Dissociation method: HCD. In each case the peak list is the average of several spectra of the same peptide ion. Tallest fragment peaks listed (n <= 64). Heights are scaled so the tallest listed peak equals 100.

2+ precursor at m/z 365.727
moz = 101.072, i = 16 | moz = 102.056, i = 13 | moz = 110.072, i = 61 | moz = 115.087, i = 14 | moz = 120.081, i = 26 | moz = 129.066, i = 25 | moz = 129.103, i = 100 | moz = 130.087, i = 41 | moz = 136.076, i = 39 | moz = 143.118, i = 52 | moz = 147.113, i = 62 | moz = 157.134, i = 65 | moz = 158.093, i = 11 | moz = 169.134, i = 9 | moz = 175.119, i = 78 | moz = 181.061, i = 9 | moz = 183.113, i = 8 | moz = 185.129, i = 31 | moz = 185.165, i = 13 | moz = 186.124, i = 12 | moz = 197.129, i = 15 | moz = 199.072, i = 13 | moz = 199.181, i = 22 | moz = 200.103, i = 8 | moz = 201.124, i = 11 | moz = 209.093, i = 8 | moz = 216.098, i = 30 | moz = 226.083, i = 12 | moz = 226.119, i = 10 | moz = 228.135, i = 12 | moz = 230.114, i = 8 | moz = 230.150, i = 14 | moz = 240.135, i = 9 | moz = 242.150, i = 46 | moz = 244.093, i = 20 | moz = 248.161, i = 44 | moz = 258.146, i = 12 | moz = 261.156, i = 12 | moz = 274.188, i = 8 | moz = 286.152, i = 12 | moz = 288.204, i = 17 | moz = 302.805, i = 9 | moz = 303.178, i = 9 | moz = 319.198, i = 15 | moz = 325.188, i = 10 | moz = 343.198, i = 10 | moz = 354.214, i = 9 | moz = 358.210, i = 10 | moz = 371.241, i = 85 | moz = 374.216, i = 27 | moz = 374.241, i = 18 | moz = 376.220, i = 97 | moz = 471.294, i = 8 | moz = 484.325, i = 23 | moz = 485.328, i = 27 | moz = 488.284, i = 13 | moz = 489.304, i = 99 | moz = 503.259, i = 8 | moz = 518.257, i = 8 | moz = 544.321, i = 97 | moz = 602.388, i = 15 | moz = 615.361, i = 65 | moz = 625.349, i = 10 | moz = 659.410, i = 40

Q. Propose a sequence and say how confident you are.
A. AGIIGATK
Chance of being right: 99%

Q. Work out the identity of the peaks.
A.
  147.113 y1
  248.161 y2
  319.198 y3
  376.220 y4
  489.304 y5
  602.388 y6
  659.410 y7
  129.066 b2
  242.150 b3
  129.103 y1-H2O
  130.087 y1-NH3
  230.150 y2-H2O
  358.210 y4-H2O
  471.294 y5-H2O
  101.072 a2
  230.114 internal GAT
  343.198 internal IGAT